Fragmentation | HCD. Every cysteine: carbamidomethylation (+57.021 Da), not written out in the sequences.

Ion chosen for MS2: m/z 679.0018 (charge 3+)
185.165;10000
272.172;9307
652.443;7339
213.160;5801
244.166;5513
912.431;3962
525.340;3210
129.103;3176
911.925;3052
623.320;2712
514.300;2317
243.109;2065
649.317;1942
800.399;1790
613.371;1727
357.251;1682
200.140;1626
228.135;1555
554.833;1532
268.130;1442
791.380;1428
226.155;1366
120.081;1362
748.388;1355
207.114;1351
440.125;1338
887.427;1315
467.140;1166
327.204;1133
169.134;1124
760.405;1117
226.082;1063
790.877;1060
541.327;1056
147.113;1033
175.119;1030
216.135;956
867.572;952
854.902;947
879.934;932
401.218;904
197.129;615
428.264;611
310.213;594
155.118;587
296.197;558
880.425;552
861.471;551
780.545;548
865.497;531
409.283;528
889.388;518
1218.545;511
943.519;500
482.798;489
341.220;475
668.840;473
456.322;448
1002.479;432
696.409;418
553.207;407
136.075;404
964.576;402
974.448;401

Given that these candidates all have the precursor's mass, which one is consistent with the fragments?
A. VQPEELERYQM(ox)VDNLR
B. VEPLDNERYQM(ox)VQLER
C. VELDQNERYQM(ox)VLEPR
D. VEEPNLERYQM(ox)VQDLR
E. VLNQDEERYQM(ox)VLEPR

VLNQDEERYQM(ox)VLEPR, listed as E. Matching the b and y ions to the spectrum gives 3 for A, 1 for B, 7 for C, 1 for D and 12 for E.

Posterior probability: 0.99
Peak labels: a2 (185.17), y2 (272.17), b2 (213.16), y14++ isotope (912.43), y14++ (911.93), y4 (514.30), y5 (613.37), y12++ isotope (791.38), b3 (327.20), y6 (760.41), y12++ (790.88), y1 (175.12), y13++ (854.90), y3 (401.22), y10++ (668.84), y6-CH4SO (696.41), imm. Y (136.08)